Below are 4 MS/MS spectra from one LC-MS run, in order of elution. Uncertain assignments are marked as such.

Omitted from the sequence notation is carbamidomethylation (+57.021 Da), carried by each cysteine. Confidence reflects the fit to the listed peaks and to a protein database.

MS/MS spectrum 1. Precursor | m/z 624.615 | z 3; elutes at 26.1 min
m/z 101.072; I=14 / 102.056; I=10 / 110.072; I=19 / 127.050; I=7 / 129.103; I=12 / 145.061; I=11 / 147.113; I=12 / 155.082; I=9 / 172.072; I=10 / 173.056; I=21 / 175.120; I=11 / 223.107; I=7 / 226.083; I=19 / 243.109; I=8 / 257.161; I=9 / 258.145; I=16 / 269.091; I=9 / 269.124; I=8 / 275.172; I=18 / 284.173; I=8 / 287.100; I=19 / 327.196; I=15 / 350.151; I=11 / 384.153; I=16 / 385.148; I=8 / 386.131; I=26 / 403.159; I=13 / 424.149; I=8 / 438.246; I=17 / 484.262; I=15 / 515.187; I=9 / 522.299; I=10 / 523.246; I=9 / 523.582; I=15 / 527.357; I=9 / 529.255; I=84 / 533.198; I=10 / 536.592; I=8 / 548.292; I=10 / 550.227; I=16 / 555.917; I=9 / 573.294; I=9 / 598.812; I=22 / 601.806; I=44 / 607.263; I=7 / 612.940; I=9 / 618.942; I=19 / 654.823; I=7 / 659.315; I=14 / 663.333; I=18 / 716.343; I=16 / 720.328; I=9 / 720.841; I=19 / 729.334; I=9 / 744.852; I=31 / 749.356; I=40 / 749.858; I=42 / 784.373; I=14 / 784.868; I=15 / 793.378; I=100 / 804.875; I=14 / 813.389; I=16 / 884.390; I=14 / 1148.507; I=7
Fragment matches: 793.378 y16²⁺ | 529.255 y16³⁺ | 601.806 y12²⁺ | 744.852 y15²⁺ | 173.056 b2 | 618.942 precursor-NH3³⁺ | 287.100 b3 | 110.072 imm. H | 438.246 y4 | 384.153 b4 | 716.343 y14²⁺ | 784.868 y16-NH3²⁺ | 101.072 imm. Q | 659.315 y13²⁺ | 784.373 y16-H2O²⁺ | 147.113 y1 | 129.103 y1-H2O | 145.061 a2 | 269.091 b3-H2O | 573.294 y11²⁺ | 424.149 b5-NH3 | 269.124 internal-GNP | 284.173 y2
Call: DGNPGNDGPPGRDGQPGHK 0.99

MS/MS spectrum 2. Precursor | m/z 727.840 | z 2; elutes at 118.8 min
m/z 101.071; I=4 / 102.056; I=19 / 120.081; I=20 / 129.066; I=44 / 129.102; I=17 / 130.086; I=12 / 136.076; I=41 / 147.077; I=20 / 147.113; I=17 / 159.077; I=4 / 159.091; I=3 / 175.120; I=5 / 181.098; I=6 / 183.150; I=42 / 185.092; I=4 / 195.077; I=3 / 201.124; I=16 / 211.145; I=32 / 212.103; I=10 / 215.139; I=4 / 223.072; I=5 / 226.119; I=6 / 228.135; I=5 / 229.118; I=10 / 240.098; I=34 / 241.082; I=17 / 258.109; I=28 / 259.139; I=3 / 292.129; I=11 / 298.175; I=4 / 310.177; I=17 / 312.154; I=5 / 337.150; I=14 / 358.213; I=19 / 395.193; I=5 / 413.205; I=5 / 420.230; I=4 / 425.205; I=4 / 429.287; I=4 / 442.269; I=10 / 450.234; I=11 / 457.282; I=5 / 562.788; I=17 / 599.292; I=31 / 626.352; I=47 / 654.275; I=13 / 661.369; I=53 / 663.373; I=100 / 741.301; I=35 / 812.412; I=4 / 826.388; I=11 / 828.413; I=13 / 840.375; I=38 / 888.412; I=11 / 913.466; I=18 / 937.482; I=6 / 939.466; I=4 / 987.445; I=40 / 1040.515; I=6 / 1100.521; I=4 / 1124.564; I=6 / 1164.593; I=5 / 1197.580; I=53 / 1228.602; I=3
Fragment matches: 1197.580 y11 | 183.150 internal-PL-CO | 136.076 imm. Y | 987.445 y9 | 840.375 y8 | 741.301 y7 | 240.098 b2-H2O | 211.145 internal-PL | 599.292 y11²⁺ | 258.109 b2 | 120.081 imm. F | 358.213 internal-PLF | 102.056 a1 | 310.177 y2 | 241.082 b2-NH3 | 147.113 y1 | 129.102 y1-H2O | 337.150 b3-H2O | 654.275 y6 | 130.086 y1-NH3 | 450.234 b4-H2O | 226.119 internal-QP | 457.282 internal-PLFV | 101.071 imm. Q | 1100.521 y10 | 425.205 y3
Call: Q[Deamidated]QPLFVSGGDDYK 0.75; else QQ[Deamidated]PLFVSGGDDYK 0.25
These differ only in where the modification sits.

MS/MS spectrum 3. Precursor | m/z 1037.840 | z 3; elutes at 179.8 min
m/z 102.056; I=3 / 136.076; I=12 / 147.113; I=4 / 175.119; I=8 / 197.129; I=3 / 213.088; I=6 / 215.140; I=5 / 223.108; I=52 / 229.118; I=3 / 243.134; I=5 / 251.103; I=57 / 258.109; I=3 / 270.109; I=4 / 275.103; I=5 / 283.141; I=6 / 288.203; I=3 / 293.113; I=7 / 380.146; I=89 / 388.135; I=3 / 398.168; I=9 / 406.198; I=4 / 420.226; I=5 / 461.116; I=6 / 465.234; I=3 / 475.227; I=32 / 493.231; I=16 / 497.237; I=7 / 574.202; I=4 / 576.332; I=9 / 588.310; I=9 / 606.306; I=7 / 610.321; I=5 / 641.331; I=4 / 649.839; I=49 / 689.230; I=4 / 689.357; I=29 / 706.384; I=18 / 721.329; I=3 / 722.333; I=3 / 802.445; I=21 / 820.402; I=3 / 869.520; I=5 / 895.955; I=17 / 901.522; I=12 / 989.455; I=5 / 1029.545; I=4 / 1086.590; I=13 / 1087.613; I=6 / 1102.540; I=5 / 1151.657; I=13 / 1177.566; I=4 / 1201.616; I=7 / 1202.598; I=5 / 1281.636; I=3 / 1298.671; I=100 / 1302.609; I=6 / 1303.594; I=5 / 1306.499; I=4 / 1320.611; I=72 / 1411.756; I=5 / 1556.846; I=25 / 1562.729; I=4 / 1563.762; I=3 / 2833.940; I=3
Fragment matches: 1298.671 y12 | 380.146 internal-SYE | 251.103 internal-SY | 223.108 internal-SY-CO | 649.839 y12²⁺ | 475.227 y4 | 689.357 y6 | 802.445 y7 | 706.384 y13²⁺ | 895.955 y16²⁺ | 493.231 internal-SYEL | 1086.590 y10 | 901.522 y8 | 136.076 imm. Y | 588.310 y5 | 398.168 internal-PDGQ | 175.119 y1 | 293.113 internal-YE | 497.237 internal-PDGQV | 1201.616 y11 | 213.088 internal-PD | 610.321 internal-PDGQVI | 215.140 internal-IT | 1202.598 y22-H2O²⁺ | 1411.756 y13 | 243.134 internal-LE | 275.103 internal-YE-H2O | 406.198 internal-YEL | 641.331 y12-NH3²⁺ | 270.109 internal-PDG | 197.129 internal-IT-H2O | 102.056 a1 | 1281.636 y12-NH3
Call: EMATVASSSSLEKSYELPDGQVITIGNER 0.90

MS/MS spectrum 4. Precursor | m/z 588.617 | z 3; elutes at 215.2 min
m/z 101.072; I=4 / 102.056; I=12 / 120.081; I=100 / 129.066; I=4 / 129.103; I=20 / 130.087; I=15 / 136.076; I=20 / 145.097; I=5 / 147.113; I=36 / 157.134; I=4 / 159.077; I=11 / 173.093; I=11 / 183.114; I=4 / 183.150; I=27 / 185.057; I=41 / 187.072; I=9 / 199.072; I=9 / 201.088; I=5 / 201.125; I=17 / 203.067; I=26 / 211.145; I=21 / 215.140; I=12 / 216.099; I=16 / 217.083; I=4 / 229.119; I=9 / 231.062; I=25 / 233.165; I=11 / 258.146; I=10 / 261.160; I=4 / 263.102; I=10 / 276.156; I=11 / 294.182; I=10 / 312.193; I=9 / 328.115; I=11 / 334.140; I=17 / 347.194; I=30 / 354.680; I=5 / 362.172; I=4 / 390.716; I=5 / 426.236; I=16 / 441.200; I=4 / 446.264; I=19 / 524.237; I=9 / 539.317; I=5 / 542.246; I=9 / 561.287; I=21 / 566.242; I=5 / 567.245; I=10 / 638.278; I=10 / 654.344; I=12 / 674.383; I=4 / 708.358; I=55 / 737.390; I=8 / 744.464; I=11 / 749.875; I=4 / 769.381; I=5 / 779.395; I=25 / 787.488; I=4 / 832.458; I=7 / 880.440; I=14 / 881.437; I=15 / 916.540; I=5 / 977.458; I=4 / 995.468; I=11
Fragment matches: 120.081 imm. F | 708.358 y6 | 147.113 y1 | 347.194 y3 | 183.150 internal-PL-CO | 203.067 a2 | 779.395 y7 | 231.062 b2 | 561.287 y5 | 211.145 internal-PL | 129.103 y1-H2O | 446.264 y4 | 334.140 internal-AFD | 201.125 internal-LN[Deamidated]-CO | 216.099 internal-TN | 426.236 internal-PLTN | 881.437 y8+i | 130.087 y1-NH3 | 880.440 y8 | 654.344 internal-PLTNLN[Deamidated] | 215.140 internal-LT | 102.056 imm. E | 328.115 b3 | 276.156 y2 | 173.093 internal-TA | 995.468 y9 | 258.146 y2-H2O | 638.278 b6-H2O | 263.102 internal-FD | 294.182 internal-PLT-H2O | 199.072 internal-N[Deamidated]T-H2O | 229.119 internal-LN[Deamidated] | 524.237 b5-H2O | 542.246 b5 | 312.193 internal-PLT | 201.088 internal-AE | 769.381 b7 | 145.097 internal-TA-CO | 539.317 internal-PLTNL | 354.680 y6²⁺ | 217.083 internal-N[Deamidated]T | 441.200 b4 | 977.458 y9-H2O | 362.172 internal-FDV
Call: DDPLTNLN[Deamidated]TAFDVAEK 0.98

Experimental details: The sample was taken from Homo sapiens. Recorded for this sample: material: cells; extract: HLA class I bound peptides (immunoprecipitation); fraction: SCX fraction 1. Dissociation method: HCD.